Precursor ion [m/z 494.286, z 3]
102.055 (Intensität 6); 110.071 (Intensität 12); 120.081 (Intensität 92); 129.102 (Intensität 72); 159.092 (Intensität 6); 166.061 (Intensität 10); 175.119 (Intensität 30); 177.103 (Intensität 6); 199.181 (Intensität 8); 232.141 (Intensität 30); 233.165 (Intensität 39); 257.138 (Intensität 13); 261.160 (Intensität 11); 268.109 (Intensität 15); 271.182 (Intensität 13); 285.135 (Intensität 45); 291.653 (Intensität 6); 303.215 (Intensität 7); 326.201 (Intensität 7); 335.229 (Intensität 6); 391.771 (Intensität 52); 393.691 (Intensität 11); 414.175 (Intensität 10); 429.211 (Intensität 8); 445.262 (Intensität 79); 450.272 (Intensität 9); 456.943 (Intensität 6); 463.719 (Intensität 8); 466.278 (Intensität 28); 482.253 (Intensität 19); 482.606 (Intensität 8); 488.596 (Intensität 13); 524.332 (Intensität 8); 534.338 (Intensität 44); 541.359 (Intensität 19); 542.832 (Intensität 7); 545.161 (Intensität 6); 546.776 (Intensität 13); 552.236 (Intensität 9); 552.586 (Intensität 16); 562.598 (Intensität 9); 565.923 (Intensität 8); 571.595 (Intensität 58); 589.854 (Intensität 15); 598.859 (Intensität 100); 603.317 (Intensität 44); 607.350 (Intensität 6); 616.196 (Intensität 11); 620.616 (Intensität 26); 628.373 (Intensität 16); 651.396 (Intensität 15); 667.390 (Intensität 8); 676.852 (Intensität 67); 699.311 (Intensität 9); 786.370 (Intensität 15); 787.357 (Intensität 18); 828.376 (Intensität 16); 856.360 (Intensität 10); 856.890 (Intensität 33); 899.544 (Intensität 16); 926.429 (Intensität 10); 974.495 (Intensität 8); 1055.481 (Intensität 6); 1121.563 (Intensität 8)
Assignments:
  102.055 Imm-E
  110.071 Imm-H
  120.081 Imm-F
  175.119 y1+
  257.138 a2+
  271.182 y4++
  285.135 b2+
  335.229 y5++
  391.771 y6++
  414.175 b3+
  445.262 y11+++
  524.332 y4-NH3+
  534.338 y9++
  541.359 y4+
  589.854 y10-H2O++
  598.859 y10++
  667.390 y11++
  699.311 b6+
Candidate peptides:
- FHEGIDIKPLRR - near certain, 99%
Formula: C67H109N21O17
Calculated monoisotopic mass: 1479.8310 Da
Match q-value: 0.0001
From protein: Peptidase M23 (Amuc_0465, B2UNJ1)
Organism: Akkermansia muciniphila
Neutral mass: 1479.836 Da
Order not shown by the fragments: G4-D6, P9-R11

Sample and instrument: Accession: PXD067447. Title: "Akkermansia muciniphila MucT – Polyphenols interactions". Sample from Akkermansia muciniphila ATCC BAA-835. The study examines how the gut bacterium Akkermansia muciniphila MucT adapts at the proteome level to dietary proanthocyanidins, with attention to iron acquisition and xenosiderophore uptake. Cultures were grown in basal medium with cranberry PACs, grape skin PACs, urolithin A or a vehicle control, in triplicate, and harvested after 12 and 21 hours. Conditions of this sample: strain: MucT (ATCC BAA-835); material: cells; medium: basal medium; treatment: vehicle control; time: 12 h. The peptides result from digestion with trypsin. Spectra from Orbitrap Exploris 480, fragmentation method HCD.